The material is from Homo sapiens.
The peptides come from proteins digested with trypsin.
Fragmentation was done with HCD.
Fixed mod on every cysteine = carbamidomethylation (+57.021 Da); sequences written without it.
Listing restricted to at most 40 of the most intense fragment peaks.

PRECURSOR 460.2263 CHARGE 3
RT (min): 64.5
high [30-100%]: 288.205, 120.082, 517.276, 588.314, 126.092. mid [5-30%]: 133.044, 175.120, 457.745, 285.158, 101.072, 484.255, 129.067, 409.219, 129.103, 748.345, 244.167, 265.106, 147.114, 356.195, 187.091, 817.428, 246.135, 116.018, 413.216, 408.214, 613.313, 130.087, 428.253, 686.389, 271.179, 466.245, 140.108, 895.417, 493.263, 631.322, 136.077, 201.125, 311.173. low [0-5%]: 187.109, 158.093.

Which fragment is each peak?
175.120	y(1)
288.205	y(2)
517.276	y(5)
588.314	y(6)
748.345	y(7)
895.417	y(8)
413.216	b(5)
484.255	b(6)
631.322	b(7)
158.093	y(1)-NH3
271.179	y(2)-NH3
466.245	b(6)-H2O
613.313	b(7)-H2O
101.072	int. AG-CO
129.067	int. AG
120.082	immonium F
133.044	immonium C(cam)

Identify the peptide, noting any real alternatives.
  (ac)-GAGGKAFCAGGDIR 98%

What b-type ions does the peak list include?
b5, b6 and b7.

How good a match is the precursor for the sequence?
The calculated m/z equals 460.2226; accordingly, the error equals +8.1 ppm.

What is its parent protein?
3-hydroxyisobutyryl-CoA hydrolase, mitochondrial (HIBCH, Q6NVY1), residues 88 to 101.

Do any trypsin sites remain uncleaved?
Missed cleavages: 1; C-terminal to K5.